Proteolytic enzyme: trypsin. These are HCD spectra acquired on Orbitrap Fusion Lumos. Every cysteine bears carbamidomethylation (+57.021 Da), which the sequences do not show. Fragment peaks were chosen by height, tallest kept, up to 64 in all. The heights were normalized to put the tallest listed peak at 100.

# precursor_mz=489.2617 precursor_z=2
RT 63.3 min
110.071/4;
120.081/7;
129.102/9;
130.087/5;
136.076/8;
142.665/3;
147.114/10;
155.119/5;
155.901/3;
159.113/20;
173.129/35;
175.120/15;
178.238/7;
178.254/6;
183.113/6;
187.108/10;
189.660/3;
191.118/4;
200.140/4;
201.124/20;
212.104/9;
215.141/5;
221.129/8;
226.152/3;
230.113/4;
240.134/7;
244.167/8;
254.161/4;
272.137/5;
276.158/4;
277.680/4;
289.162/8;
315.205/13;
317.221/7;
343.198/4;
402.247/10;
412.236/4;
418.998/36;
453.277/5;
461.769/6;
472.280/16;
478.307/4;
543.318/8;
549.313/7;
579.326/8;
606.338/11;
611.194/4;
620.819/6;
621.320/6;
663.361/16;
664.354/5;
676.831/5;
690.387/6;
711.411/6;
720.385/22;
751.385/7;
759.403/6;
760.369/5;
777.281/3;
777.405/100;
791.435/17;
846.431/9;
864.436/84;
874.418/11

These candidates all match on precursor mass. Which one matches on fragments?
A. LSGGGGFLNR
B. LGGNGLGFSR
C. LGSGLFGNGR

LSGGGGFLNR, choice A.

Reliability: 0.99
Annotated peaks: {"120.081": "imm(F)", "173.129": "a2", "175.120": "y1", "183.113": "b2-H2O", "201.124": "b2", "240.134": "b3-H2O", "272.137": "y2-NH3", "289.162": "y2", "402.247": "y3", "549.313": "y4", "606.338": "y5", "663.361": "y6", "720.385": "y7", "777.405": "y8", "846.431": "y9-H2O", "864.436": "y9"}